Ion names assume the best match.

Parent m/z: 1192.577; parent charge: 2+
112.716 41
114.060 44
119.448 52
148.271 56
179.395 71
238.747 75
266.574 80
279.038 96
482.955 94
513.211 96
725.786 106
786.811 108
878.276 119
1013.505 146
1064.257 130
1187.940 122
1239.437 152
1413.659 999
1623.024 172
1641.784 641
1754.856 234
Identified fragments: 1013.505: y8, 1413.659: y12, 1641.784: y14, 1754.856: y15, 513.211: b5-H2O
Best match: ELGAC(cam)VIDIGEDVTQVAFYER (60%)

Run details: Taxonomy: Staphylococcus aureus. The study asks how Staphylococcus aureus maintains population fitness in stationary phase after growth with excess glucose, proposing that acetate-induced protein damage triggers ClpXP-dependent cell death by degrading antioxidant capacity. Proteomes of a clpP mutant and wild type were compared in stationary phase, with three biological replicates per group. Digestion enzyme: trypsin. Acquisition was done on Orbitrap Fusion Lumos.